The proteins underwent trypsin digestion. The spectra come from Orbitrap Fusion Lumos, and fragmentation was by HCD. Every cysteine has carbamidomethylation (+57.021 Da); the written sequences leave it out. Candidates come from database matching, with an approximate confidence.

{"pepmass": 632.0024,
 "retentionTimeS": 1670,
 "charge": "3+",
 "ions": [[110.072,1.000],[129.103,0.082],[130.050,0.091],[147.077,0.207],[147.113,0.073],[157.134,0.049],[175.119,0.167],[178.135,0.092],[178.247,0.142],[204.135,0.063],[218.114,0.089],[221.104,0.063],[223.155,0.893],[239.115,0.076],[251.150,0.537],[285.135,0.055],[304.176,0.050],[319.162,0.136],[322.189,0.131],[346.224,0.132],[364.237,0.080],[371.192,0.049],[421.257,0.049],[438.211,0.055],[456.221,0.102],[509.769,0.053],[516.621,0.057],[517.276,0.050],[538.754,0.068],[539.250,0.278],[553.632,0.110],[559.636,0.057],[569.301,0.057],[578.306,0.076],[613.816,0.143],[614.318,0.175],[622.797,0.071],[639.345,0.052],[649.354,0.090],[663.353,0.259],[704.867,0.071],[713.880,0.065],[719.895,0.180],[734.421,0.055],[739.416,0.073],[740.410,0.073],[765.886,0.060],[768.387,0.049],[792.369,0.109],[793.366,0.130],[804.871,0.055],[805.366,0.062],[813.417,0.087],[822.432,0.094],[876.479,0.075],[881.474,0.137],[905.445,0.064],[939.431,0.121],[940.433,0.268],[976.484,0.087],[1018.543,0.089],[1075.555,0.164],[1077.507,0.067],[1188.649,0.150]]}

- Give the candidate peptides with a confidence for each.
  HIITSSIEHHAVLHTAQ
Reliability: 99%

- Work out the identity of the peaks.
  immonium H (110.072); y1-17 (130.050); y1 (147.077); y2 (218.114); internal HT-18 (221.104); a2 (223.155); internal HT (239.115); b2 (251.150); y3 (319.162); b3-18 (346.224); b3 (364.237); internal HAVL (421.257); y4-18 (438.211); y4 (456.221); b9^2 (509.769); y5 (569.301); b10^2 (578.306); b11^2 (613.816); b11^2+i (614.318); b6 (639.345); b12^2 (663.353); b13^2 (719.895); b7-18 (734.421); y7 (739.416); y14^2 (765.886); y15-18^2 (813.417); y15^2 (822.432); y8 (876.479); b8 (881.474); b9 (1018.543)

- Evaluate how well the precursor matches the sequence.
  Calculated m/z 632.0025 implies an error of -0.2 ppm.

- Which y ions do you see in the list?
  y1, y2, y3, y4, y5, y7, y8, y14 and y15.